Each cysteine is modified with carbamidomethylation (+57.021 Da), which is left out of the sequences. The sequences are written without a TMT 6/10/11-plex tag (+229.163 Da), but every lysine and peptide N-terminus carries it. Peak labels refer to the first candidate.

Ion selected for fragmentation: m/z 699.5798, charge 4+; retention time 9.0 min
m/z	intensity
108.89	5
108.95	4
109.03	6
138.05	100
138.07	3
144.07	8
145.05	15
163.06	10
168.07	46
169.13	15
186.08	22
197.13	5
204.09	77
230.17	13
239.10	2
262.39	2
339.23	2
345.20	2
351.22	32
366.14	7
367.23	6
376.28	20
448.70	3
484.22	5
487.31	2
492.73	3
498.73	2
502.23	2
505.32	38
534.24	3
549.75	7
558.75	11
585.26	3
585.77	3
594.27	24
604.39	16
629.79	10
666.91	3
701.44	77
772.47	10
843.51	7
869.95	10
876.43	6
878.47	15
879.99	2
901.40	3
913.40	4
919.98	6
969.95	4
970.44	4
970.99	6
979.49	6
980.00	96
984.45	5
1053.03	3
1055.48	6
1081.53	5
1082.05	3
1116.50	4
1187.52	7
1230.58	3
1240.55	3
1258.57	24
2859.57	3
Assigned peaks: y1 +K 376.28, y2 +E 505.32, y3 +V 604.39, y4 +P 701.44, y4²⁺ 351.22, y5 +A 772.47, y6 +A 843.51, b1 +H 367.23, b6 913.40, b7 +A 984.45, b7²⁺ 492.73, b8 +A 1055.48, y2-H2O 487.31, b6-NH3²⁺ 448.70, b7-NH3²⁺ 484.22, a1 339.23, HexNAc fragment oxonium 138.05, HexNAc fragment oxonium 144.07, HexNAc-2H2O oxonium 168.07, HexNAc-H2O oxonium 186.08, HexNAc oxonium 204.09, HexHexNAc oxonium 366.14, Y0²⁺ 878.47, Y1²⁺ 980.00, Y1+Fuc²⁺ 1053.03, Y2²⁺ 1081.53, int. PV-CO 169.13, int. PV 197.13, whole tag 230.17
Top candidate: HGN[Glycan:HexNAc2Hex3Fuc1]CSQAAPVEK selected as M+1
How sure: 90%
Mods: an N-glycan of composition HexNAc2Hex3Fuc1 on N3 | Molecular formula: C108[13C]8H190N22[15N]2O52S | Calculated monoisotopic mass: 2793.2891 Da | Source protein: Dipeptidyl peptidase 1 (CTSC, A0A8V0XNR7) | Species: Gallus gallus

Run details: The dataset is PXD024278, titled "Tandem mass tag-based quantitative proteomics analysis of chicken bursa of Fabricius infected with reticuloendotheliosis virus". Origin (species): Gallus gallus. The study examines how reticuloendotheliosis virus infection changes the proteome of the chicken bursa of Fabricius over time. Uninfected control chickens were compared with chickens 7, 14, 21 and 28 days after intraperitoneal infection, three chickens per group, using TMT labelling with all groups pooled in each multiplexed set. Sample details: strain: specific-pathogen-free chicken; material: bursa of Fabricius; fraction: 8. Enzyme used for proteolysis: trypsin. The measurements used Q Exactive Plus as the mass spectrometer and HCD for fragmentation.